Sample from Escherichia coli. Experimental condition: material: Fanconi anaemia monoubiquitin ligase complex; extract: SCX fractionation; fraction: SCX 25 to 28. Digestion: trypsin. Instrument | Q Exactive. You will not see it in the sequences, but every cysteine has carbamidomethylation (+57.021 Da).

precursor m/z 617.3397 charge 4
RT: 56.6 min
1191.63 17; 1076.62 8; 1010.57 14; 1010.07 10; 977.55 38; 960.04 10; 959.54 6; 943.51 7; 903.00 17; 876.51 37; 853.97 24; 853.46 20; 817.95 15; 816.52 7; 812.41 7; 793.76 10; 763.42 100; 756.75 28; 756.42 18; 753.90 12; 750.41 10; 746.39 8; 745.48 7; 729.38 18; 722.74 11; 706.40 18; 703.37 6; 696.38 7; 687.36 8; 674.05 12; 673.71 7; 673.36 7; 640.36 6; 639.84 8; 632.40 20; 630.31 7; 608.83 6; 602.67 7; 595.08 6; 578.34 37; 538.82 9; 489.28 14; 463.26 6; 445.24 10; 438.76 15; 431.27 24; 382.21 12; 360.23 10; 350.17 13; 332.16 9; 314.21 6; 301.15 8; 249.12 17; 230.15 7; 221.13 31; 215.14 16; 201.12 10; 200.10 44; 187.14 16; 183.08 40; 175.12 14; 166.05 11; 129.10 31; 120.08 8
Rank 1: AQTFTLVAKDLSDVTLGQFAGKR
Confidence: 99%
Mods: none; Theoretical neutral mass: 2465.3278 Da; Error: +0.8 ppm; Matched intensity: 79%; Cleavages seen: 19 of 22; Source protein: Thiol peroxidase (tpx, P0A864); Residues: 25-47; Species: Escherichia coli; Order taken from the database: A1-Q2, S12-D13, G21-K22
Assignments:
- imm(F), 120.08
- y1, 175.12
- b2-NH3, 183.08
- internal-TL-CO, 187.14
- b2, 200.10
- internal-LS, 201.12
- internal-TL, 215.14
- internal-TF-CO, 221.13
- internal-TF, 249.12
- b3, 301.15
- internal-TLV, 314.21
- internal-TFT-H2O, 332.16
- internal-TFT, 350.17
- y3, 360.23
- y7++, 382.21
- y4, 431.27
- y8++, 438.76
- internal-TFTL, 463.26
- y9++, 489.28
- y10++, 538.82
- y5, 578.34
- y12++, 639.84
- y19+++, 673.71
- y19+++ isotope, 674.05
- y13++, 696.38
- y6, 706.40
- y20+++, 722.74
- y7-NH3, 746.39
- y14++, 753.90
- y21+++, 756.42
- y21+++ isotope, 756.75
- y7, 763.42
- y15++, 817.95
- y16++, 853.46
- y16++ isotope, 853.97
- y8, 876.51
- y17++, 903.00
- y18++, 959.54
- y18++ isotope, 960.04
- y9, 977.55
- y19++, 1010.07
- y19++ isotope, 1010.57
- y10, 1076.62